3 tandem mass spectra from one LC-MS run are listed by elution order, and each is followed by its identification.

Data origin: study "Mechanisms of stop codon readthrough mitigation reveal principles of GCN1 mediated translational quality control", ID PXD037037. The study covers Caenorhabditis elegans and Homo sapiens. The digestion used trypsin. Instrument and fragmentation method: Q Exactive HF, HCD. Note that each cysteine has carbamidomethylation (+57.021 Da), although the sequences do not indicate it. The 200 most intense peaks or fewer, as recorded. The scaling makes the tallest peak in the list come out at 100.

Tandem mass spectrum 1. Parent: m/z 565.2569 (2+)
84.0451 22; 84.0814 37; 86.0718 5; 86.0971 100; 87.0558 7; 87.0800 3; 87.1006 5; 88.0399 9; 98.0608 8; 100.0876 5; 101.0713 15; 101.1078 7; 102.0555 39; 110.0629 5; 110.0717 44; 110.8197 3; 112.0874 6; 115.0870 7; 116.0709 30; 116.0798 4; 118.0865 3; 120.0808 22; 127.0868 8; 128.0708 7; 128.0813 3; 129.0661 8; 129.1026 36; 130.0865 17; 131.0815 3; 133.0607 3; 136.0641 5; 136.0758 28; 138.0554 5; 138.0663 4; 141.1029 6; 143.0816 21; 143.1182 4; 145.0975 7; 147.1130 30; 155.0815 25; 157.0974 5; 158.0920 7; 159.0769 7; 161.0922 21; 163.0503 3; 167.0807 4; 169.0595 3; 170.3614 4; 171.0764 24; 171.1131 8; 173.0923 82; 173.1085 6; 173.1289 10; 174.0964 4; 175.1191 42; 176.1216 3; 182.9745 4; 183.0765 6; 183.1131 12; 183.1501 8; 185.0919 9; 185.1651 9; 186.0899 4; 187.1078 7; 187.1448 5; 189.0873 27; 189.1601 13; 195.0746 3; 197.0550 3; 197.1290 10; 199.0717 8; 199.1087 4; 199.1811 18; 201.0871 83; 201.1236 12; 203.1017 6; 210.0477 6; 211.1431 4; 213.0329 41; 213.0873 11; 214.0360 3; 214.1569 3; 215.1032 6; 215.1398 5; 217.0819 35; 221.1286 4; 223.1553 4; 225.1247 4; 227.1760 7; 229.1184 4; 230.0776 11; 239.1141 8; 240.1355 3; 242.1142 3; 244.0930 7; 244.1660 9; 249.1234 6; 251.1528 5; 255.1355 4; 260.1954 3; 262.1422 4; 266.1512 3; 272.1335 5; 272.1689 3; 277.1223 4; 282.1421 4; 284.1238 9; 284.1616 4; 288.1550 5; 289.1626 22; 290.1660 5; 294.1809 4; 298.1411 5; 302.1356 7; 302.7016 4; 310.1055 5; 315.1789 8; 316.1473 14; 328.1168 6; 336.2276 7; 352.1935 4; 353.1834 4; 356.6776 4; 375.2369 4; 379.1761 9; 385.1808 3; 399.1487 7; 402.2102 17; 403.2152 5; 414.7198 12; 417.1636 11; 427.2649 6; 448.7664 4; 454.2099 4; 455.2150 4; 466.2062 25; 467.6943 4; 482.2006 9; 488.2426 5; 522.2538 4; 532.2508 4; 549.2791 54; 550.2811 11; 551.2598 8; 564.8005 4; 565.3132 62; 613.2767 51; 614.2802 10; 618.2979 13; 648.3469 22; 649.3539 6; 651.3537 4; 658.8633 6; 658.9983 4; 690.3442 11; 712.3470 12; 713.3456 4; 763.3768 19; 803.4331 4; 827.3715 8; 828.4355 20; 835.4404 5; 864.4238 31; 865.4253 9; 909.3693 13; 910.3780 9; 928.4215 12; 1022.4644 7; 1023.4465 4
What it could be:
1. AETDVFSGM[Oxidation]R picked at isotope +1 0.99
Explained intensity: 34%
Labelled peaks: b2 201.09 | a2 173.09 | y5-CH4SO 549.28 | y5 613.28 | y1 175.12 | Imm-E 102.06 | y8-CH4SO 864.42 | y4 466.21 | Imm-F 120.08 | y6-CH4SO 648.35 | Imm-E-H2O 84.05 | y7-CH4SO 763.38 | y4-CH4SO 402.21 | y8 928.42 | y6 712.35 | b4 417.16 | y5-CH4SO iso1 550.28 | y5 iso1 614.28 | b3-H2O 284.12 | y8-CH4SO iso1 865.43 | Imm-D 88.04 | y3 379.18 | y3-CH4SO 315.18 | y7 827.37 | b4-H2O 399.15 | y1-NH3 158.09 | b3 302.14 | b2-H2O 183.08 | Imm-R-NH3 112.09 | y6-CH4SO iso1 649.35 | y4-CH4SO iso1 403.22 | a2 iso1 174.10 | y6^2 356.68 | y6 iso1 713.35 | y1 iso1 176.12

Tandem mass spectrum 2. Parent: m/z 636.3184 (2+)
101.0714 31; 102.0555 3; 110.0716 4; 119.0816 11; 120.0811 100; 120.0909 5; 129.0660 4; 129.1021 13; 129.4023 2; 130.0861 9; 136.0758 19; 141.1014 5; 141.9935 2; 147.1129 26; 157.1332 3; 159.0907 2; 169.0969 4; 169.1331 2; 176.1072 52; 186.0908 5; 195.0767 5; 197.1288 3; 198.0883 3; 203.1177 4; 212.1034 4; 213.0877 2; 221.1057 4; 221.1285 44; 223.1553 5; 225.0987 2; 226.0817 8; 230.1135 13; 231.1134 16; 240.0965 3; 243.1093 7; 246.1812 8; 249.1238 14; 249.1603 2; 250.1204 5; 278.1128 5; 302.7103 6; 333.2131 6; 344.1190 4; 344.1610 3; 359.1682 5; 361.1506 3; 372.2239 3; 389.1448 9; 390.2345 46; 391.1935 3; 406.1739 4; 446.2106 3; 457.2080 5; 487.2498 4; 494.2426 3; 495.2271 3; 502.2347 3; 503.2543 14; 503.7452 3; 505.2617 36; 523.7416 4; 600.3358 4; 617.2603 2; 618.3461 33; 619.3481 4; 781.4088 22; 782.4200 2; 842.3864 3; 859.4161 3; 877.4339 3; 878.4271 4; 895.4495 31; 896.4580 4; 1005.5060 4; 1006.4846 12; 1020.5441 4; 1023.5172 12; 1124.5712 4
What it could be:
1. FTQNYLDGSVK 0.99
Explained intensity: 73%
Labelled peaks: Imm-F 120.08 | y4 390.23 | a2 221.13 | y5 505.26 | y6 618.35 | y8 895.45 | Imm-Q 101.07 | y1 147.11 | y7 781.41 | Imm-Y 136.08 | b2-H2O 231.11 | y9-H2O^2 503.25 | b2 249.12 | y1-H2O 129.10 | int(TQ) 230.11 | y9-NH3 1006.48 | y9 1023.52 | y1-NH3 130.09 | y2 246.18 | int(QN) 243.11 | y3 333.21 | int(NY-CO) 250.12 | int(NY) 278.11 | b3-H2O 359.17 | y9-H2O 1005.51 | y8 iso1 896.46 | int(QNY) 406.17 | y5-H2O 487.25 | y6 iso1 619.35 | y8-NH3 878.43 | y6-H2O 600.34 | int(TQ-H2O) 212.10 | y8-H2O 877.43 | y4-H2O 372.22 | y9-NH3^2 503.75

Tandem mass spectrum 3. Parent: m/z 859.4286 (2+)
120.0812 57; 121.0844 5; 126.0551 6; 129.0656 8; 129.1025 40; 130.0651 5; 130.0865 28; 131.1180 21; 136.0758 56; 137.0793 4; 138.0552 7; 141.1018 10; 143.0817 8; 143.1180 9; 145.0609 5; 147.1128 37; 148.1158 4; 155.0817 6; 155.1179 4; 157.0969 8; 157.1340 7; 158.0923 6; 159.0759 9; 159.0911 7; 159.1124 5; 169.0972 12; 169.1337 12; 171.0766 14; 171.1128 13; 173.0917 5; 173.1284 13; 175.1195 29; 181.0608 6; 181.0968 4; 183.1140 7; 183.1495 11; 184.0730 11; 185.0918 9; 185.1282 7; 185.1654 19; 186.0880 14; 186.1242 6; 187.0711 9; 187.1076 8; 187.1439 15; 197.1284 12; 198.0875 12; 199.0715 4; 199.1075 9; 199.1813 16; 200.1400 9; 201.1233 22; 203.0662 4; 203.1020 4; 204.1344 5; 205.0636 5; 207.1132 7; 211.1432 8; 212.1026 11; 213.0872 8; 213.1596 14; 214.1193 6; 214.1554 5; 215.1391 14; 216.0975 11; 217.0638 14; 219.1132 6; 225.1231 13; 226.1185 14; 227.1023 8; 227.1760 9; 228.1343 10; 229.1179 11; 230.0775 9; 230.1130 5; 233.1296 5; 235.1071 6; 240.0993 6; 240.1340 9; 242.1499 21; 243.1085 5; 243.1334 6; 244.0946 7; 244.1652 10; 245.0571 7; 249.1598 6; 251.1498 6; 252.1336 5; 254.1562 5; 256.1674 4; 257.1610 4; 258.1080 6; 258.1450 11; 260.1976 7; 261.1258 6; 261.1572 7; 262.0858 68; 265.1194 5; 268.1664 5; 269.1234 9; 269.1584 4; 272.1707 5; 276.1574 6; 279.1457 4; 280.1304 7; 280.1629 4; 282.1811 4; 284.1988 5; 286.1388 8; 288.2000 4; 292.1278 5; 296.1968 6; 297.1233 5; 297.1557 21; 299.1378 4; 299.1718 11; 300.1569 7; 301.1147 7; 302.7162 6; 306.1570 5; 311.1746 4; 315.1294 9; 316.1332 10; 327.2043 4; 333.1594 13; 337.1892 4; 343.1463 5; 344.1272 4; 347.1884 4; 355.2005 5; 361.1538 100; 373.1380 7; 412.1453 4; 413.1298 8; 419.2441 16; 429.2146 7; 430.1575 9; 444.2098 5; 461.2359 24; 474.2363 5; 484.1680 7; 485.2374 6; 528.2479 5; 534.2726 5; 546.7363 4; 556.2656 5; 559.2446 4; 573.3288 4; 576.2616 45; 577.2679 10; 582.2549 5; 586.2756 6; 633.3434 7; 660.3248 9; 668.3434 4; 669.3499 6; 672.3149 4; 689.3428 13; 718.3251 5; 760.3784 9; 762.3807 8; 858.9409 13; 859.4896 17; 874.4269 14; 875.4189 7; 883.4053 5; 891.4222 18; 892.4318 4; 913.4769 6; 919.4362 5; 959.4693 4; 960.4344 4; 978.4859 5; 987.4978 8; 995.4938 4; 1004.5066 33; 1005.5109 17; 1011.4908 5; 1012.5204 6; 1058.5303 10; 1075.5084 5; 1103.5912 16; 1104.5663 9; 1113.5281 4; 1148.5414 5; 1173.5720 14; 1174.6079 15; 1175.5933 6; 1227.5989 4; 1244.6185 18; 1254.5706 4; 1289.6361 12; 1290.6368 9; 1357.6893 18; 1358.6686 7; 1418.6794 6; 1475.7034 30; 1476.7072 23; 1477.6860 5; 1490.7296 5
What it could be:
1. IQGEDAVIEEVDIMR picked at isotope +1 0.99
Explained intensity: 14%
Labelled peaks: y8 1004.51 | y13 1475.70 | y1 175.12 | y13 iso1 1476.71 | b2 242.15 | y7 891.42 | y8 iso1 1005.51 | y3 419.24 | y10 1174.61 | b2-NH3 225.12 | y11 1289.64 | b3 299.17 | y11 iso1 1290.64 | y6 762.38 | y5 633.34 | y12 1418.68 | y1-NH3 158.09 | a2 214.16 | y4 534.27 | y2 306.16 | y7 iso1 892.43